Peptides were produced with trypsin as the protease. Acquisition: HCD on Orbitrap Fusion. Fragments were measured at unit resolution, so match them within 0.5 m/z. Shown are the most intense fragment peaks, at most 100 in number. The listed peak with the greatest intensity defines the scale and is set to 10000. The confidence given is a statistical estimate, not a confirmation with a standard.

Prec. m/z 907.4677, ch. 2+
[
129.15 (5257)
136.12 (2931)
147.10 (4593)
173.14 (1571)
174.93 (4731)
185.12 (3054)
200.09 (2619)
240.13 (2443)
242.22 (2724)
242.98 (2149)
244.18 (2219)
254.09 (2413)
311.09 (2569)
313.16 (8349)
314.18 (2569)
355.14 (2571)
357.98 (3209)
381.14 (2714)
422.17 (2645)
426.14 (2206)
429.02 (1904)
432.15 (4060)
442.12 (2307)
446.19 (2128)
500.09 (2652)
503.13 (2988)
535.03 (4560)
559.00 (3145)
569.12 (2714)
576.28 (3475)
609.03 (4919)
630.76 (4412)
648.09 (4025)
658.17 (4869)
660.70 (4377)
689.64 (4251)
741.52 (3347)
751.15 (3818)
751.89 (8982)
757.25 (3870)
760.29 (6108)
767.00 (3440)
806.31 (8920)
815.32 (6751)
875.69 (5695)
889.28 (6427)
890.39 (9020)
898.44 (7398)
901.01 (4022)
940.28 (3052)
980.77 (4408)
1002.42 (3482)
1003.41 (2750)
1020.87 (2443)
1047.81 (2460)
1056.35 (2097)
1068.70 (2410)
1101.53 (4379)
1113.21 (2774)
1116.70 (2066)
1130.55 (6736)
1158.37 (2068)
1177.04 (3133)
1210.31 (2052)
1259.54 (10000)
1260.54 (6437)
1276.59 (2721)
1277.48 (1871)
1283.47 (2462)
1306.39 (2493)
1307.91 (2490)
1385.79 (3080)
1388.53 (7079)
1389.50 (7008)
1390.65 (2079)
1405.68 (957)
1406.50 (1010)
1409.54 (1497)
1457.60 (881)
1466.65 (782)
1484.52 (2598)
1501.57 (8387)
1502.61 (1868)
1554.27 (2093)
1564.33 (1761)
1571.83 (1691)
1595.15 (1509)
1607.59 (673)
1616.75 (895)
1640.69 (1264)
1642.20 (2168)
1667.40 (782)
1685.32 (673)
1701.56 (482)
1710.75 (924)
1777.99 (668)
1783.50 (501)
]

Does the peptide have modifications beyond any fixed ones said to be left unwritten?
No, none.

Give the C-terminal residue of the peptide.
R, arginine.

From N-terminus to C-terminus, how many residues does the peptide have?
Residues: 15.

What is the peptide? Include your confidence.
IAQLEEQLEQEAKER
Probability correct: 0.99

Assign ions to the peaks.
174.93 y1; 432.15 y3; 503.13 y4; 760.29 y6; 889.28 y7; 1002.42 y8; 1130.55 y9; 1259.54 y10; 630.76 y10 2+; 1388.53 y11; 1501.57 y12; 751.15 y12 2+; 815.32 y13 2+; 185.12 b2; 313.16 b3; 426.14 b4; 898.44 precursor-H2O 2+; 1003.41 y8 iso1; 1260.54 y10 iso1; 1389.50 y11 iso1; 1502.61 y12 iso1

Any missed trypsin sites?
Yes; the enzyme missed 1, after K13.

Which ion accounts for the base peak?
Assignment for m/z 1259.54: y10, i.e. the last 10 residues (EQLEQEAKER), charge 1+.